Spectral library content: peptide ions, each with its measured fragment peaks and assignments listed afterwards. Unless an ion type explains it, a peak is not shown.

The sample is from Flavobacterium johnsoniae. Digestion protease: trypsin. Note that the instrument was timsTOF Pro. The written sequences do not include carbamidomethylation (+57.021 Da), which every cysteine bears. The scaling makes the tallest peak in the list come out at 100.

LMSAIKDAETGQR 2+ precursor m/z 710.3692
332.168 (I=1) (b3)
360.199 (I=3) (y3)
385.189 (I=3) (b4-H2O)
461.250 (I=2) (y4)
544.783 (I=4) (y10²⁺)
588.303 (I=12) (y11²⁺)
590.284 (I=4) (y5)
661.329 (I=2) (y6)
776.348 (I=8) (y7)
904.450 (I=10) (y8)
1088.568 (I=1) (y10)
1175.595 (I=2) (y11)
1419.730 (I=100) (prec)
Match probability: 99%

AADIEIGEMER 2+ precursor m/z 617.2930
258.105 (I=26) (b3)
343.199 (I=26) (a4)
358.161 (I=6) (int(DIE))
371.190 (I=13) (b4)
429.196 (I=11) (int(ADIE))
435.202 (I=7) (y3)
500.233 (I=27) (b5)
613.323 (I=9) (b6)
621.264 (I=88) (y5)
734.351 (I=54) (y6)
863.390 (I=100) (y7)
976.484 (I=22) (y8)
1091.498 (I=19) (y9)
Match probability: 99%

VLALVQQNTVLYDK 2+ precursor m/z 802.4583
213.161 (I=14) (b2)
244.125 (I=12) (y2-H2O)
284.194 (I=75) (b3)
369.286 (I=26) (a4)
397.280 (I=77) (b4)
425.203 (I=72) (y3)
496.353 (I=46) (b5)
538.286 (I=69) (y4)
624.411 (I=19) (b6)
637.356 (I=42) (y5)
738.405 (I=11) (y6)
852.452 (I=14) (y7)
949.545 (I=19) (b9-H2O)
980.507 (I=25) (y8)
1108.561 (I=100) (y9)
1207.644 (I=41) (y10)
Match probability: 99%